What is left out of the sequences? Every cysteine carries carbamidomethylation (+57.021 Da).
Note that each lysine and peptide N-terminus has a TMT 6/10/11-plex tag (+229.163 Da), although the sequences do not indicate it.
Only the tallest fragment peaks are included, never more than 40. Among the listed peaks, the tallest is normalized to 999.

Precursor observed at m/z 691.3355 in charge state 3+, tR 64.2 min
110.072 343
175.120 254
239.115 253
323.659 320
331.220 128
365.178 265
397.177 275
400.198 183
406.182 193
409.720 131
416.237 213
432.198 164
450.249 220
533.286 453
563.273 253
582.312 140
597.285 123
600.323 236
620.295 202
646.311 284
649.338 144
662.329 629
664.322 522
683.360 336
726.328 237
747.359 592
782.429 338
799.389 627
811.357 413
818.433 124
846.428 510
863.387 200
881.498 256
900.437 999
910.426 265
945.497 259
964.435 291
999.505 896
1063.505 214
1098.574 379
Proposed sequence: EGM[Dioxidation]TMVVVTHEM[Oxidation]GFAR
Confidence: low, 60%
Alternative assignments: EGMTM[Dioxidation]VVVTHEM[Oxidation]GFAR, very low, 30%
Positional isomers that this scan does not fully resolve.
Measured neutral mass: 2070.985 Da
Matched peaks under the best match:
110.072 343 H immonium
175.120 254 y1
239.115 253 n/a
323.659 320 n/a
331.220 128 a1
365.178 265 n/a
397.177 275 n/a
400.198 183 y7-CH4SO(2+)
406.182 193 n/a
409.720 131 n/a
416.237 213 b2
432.198 164 y7(2+)
450.249 220 y4
533.286 453 y5-CH4SO
563.273 253 n/a
582.312 140 n/a
597.285 123 y5
600.323 236 n/a
620.295 202 n/a
646.311 284 n/a
649.338 144 n/a
662.329 629 y6-CH4SO
664.322 522 n/a
683.360 336 n/a
726.328 237 y6
747.359 592 n/a
782.429 338 n/a
799.389 627 y7-CH4SO
811.357 413 b5
818.433 124 n/a
846.428 510 n/a
863.387 200 y7
881.498 256 n/a
900.437 999 y8-CH4SO
910.426 265 b6
945.497 259 n/a
964.435 291 y8
999.505 896 y9-CH4SO
1063.505 214 y9
1098.574 379 y10-CH4SO

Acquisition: Source organism: Desulfitobacterium hafniense DCB-2. Peptides were produced with trypsin as the protease. Tandem mass spectra were obtained on Orbitrap Fusion Lumos by means of HCD fragmentation.